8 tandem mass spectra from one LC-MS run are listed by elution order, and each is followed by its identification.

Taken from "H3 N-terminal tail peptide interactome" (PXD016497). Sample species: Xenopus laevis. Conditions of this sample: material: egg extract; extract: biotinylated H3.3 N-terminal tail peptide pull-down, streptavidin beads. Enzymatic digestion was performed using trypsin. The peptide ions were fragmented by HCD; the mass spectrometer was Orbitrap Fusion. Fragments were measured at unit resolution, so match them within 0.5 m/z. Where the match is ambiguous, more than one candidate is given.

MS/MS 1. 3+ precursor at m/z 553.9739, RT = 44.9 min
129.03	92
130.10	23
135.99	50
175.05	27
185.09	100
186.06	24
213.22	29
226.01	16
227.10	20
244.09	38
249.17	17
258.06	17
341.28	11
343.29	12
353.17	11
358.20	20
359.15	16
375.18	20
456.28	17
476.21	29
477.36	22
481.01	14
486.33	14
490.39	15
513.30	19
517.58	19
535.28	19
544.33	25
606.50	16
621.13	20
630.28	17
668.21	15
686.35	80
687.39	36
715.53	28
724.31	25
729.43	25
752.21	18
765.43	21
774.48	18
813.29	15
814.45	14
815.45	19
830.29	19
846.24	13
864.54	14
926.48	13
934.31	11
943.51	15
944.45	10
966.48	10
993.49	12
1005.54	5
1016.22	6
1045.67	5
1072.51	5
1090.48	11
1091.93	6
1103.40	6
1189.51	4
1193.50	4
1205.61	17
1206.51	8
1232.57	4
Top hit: LVGGKDFEQPLTISR [0.99]
Ions assigned: a_2 (185.09); y_6 (686.35); b_3++ (135.99); y_2-H2O (244.09); y_6 iso1 (687.39); b_2 (213.22); y_4 (476.21); y_1 (175.05); y_13++ (724.31); y_3-NH3 (358.20); y_3 (375.18); y_10 (1205.61); y_8 (943.51); y_8-NH3 (926.48); b_8 (846.24); y_9 (1090.48); y_8 iso1 (944.45); y_10 iso1 (1206.51); y_9-H2O (1072.51)

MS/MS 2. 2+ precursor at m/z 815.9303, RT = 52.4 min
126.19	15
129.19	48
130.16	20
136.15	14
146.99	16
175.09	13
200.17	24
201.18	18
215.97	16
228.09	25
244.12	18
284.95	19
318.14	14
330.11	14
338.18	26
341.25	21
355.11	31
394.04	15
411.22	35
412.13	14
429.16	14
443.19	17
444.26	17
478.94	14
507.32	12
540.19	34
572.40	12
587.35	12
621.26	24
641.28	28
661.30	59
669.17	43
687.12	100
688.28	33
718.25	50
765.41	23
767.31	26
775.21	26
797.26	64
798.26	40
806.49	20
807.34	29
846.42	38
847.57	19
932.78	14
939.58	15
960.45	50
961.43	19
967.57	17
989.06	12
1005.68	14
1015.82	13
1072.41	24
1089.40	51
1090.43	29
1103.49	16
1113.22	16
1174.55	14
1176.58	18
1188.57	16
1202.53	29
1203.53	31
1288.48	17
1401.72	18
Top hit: VGGSQLENANPLIYR [0.99]
Ions assigned: y_5 (661.30); y_9 (1089.40); y_8 (960.45); a_2 (129.19); y_7 (846.42); y_10 (1202.53); y_9 iso1 (1090.43); b_8-H2O (767.31); y_2 (338.18); y_6 (775.21); y_9-NH3 (1072.41); y_8 iso1 (961.43); y_7 iso1 (847.57); b_5 (429.16); y_1 (175.09)

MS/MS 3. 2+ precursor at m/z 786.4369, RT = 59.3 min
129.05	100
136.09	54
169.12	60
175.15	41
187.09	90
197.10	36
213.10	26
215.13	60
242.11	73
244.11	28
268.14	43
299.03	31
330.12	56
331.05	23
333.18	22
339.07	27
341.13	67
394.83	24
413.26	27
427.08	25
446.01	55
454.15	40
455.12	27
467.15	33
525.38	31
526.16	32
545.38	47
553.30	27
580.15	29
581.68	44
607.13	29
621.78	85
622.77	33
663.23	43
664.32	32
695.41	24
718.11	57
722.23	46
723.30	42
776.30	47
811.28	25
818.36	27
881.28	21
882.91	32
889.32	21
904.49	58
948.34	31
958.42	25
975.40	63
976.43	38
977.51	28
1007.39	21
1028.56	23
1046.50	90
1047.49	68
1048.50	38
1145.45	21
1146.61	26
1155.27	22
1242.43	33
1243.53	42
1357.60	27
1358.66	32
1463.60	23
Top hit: TLDPVAAQLTSSVAAK [0.99]
Ions assigned: y_1-H2O (129.05); a_2 (187.09); y_11 (1046.50); y_13++ (621.78); y_11 iso1 (1047.49); y_10 (975.40); b_2 (215.13); y_9 (904.49); b_3 (330.12); y_8 (776.30); y_7 (663.23); y_10 iso1 (976.43); b_2-H2O (197.10); y_13 (1242.43); b_5 (526.16); y_14 (1357.60); b_4 (427.08); y_10-NH3 (958.42); y_11-H2O (1028.56); y_12 (1145.45)

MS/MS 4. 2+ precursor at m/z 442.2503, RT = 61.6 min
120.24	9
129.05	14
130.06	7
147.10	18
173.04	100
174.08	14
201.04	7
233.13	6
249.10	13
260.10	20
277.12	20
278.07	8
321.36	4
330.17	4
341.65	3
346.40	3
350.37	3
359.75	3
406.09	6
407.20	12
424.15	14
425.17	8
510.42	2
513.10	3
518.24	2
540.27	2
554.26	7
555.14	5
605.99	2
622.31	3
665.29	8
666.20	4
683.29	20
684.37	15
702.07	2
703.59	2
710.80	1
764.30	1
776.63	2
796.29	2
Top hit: SIEFFLK [0.99]
Ions assigned: a_2 (173.04); y_2 (260.10); y_5 (683.29); y_1 (147.10); y_1-H2O (129.05); y_3 (407.20); y_5-H2O (665.29); b_2 (201.04); y_4 (554.26); b_3 (330.17)

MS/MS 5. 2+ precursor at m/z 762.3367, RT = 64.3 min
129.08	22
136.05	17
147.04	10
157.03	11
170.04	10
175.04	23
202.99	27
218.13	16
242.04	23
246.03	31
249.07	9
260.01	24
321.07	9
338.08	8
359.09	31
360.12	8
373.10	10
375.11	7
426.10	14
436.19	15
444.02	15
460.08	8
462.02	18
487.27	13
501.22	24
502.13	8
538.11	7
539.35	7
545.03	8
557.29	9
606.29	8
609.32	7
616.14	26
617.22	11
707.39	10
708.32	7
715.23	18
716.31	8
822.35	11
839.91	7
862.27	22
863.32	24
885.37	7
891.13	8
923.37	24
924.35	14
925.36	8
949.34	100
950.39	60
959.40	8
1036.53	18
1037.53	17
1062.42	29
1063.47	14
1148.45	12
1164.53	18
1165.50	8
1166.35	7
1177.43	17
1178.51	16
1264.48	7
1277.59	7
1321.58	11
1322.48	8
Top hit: SDGSDISFVDYYR [0.99]
Ions assigned: y_7 (949.34); y_7 iso1 (950.39); y_8 (1062.42); b_2 (202.99); y_4 (616.14); b_3 (260.01); y_3 (501.22); y_1 (175.04); b_3-H2O (242.04); y_6 (862.27); y_5 (715.23); b_5 (462.02); Y immonium (136.05); y_9 (1177.43); b_5-H2O (444.02); y_8 iso1 (1063.47); y_11 (1321.58); y_4 iso1 (617.22); y_1-H2O (157.03); y_2-NH3 (321.07); y_5 iso1 (716.31); y_11 iso1 (1322.48); y_2 (338.08); y_3 iso1 (502.13); y_10 (1264.48)

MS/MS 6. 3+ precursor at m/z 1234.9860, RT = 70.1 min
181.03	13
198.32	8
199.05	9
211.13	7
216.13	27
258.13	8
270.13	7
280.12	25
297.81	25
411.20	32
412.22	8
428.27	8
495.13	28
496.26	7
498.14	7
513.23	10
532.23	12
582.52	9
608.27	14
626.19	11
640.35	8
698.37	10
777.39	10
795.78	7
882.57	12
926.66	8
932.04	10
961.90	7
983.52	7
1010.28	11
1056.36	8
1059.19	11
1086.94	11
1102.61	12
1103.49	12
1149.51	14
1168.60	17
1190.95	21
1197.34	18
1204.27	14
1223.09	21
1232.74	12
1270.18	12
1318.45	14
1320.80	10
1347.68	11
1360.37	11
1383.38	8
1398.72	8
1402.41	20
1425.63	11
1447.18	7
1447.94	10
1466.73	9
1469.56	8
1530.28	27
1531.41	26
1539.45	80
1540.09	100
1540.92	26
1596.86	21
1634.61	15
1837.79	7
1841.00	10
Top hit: SQPTVIPSQASVQPNRPFAVEAPQAPSSVSIASVQK [0.90]
Ions assigned: y_30++ (1539.45); b_5-H2O (495.13); b_30++ or y_30-H2O++ (1530.28); b_2 (216.13); y_23++ (1190.95); b_6-H2O (608.27); y_5 (532.23); y_11 (1102.61); b_6 (626.19); y_26++ (1347.68); b_5 (513.23); b_2-NH3 (199.05); y_27++ (1383.38); y_14 (1398.72); y_15 (1469.56); y_2-NH3 (258.13); y_28++ (1447.18)

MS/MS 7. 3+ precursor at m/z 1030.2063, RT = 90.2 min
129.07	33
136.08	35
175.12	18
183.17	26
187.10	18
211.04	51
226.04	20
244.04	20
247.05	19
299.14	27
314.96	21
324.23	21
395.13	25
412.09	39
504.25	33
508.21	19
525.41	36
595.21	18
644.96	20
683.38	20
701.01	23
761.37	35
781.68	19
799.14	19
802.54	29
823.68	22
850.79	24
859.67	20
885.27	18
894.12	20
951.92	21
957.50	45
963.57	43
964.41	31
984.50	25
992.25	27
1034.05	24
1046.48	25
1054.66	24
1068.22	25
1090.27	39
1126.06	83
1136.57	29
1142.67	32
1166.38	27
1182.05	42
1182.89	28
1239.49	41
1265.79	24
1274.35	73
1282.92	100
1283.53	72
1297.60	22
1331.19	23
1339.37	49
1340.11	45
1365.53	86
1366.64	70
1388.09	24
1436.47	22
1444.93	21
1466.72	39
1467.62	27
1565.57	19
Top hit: NSPLISNLALYDIAHTPGVAADLSHIETR [0.90]
Ions assigned: y_24++ (1282.92); y_13 (1365.53); y_21++ (1126.06); b_12-H2O (1283.53); y_13 iso1 (1366.64); y_25++ (1339.37); y_27+++ (963.57); y_22++ (1182.05); y_23++ (1239.49); y_20++ (1090.27); b_4 (412.09); y_14 (1466.72); b_5 (525.41); Y immonium (136.08); y_15++ (802.54); y_14 iso1 (1467.62); b_3 (299.14); y_28+++ (992.25); b_4-NH3 (395.13); y_18++ (951.92); y_13++ or y_19-H2O+++ (683.38); b_5-NH3 (508.21); b_6-NH3 (595.21); y_1 (175.12)

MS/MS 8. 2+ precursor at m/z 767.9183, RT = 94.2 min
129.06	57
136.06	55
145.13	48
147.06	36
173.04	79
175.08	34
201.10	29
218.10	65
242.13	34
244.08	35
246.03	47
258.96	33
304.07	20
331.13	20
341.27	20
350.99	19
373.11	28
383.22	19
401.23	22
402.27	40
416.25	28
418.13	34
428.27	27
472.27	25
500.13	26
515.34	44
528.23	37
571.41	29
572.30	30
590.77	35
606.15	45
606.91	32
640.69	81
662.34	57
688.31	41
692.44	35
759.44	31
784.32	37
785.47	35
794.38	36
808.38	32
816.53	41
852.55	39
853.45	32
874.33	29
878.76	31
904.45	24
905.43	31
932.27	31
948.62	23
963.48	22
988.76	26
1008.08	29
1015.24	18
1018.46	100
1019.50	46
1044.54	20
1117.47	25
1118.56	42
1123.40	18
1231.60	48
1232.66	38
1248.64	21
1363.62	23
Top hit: TAMNVNELFLAIAK [0.99]
Ions assigned: y_9 (1018.46); b_2 (173.04); y_2 (218.10); y_1-H2O (129.06); y_6 (662.34); a_2 (145.13); y_11 (1231.60); y_9 iso1 (1019.50); y_5 (515.34); y_4 (402.27); y_11 iso1 (1232.66); y_1 (147.06); b_4 (418.13); y_2-NH3 (201.10); b_5-NH3 (500.13); y_10 (1117.47); y_8 (904.45); b_4-NH3 (401.23); y_3 (331.13); b_3 (304.07)